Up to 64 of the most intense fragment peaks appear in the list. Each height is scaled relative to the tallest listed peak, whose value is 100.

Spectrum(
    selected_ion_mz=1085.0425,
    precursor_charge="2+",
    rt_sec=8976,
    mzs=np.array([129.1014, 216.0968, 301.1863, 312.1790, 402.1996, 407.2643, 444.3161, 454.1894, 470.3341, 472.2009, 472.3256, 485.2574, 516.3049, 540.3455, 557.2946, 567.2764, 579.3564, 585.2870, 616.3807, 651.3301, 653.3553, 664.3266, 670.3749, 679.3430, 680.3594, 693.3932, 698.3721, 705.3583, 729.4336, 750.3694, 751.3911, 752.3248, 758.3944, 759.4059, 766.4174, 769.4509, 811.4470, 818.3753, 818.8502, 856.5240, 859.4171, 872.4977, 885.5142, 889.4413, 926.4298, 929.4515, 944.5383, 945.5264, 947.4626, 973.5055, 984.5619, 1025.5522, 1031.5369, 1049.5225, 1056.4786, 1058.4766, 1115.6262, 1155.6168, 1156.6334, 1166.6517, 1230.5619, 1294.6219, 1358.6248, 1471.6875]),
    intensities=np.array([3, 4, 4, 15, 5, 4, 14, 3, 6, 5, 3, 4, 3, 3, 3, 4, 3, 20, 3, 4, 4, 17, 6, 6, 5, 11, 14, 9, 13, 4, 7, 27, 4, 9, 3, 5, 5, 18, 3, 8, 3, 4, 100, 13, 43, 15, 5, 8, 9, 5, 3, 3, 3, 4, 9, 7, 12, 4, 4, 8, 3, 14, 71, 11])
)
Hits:
  DGIGELIIPENEPGSSIM(+15.99)PGK, probability 85%
Modifications: oxidation on M18 | Chemical formula: C93H153N23O34S | Precursor mass error: +1.5 ppm | Intensity explained: 28% | Bond coverage: 6 of 20 | Species: Schaalia odontolytica | Neutral mass: 2168.070 Da | Residues the ladder does not order: D1-E5, P9-E12, P13-M18, P19-K21
Fragment assignments:
129.1014 y(1)-H2O
301.1863 y(3)
454.1894 b(5)-H2O
472.2009 b(5)
557.2946 a(6)
567.2764 b(6)-H2O
585.2870 b(6)
670.3749 a(7)
680.3594 b(7)-H2O
698.3721 b(7)
811.4470 b(8)
889.4413 y(9)
1294.6219 y(13)-CH4SO
1358.6248 y(13)
1471.6875 y(14)

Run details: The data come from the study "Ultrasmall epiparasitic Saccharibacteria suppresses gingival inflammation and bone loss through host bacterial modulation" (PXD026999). The sample was taken from Schaalia odontolytica. Sample details: material: cell wall; medium: brain heart infusion (BHI) broth; time: 24 h growth; extract: mutanolysin-released cell wall proteins. Proteins were digested with trypsin. What were the spectra measured on? Orbitrap Fusion.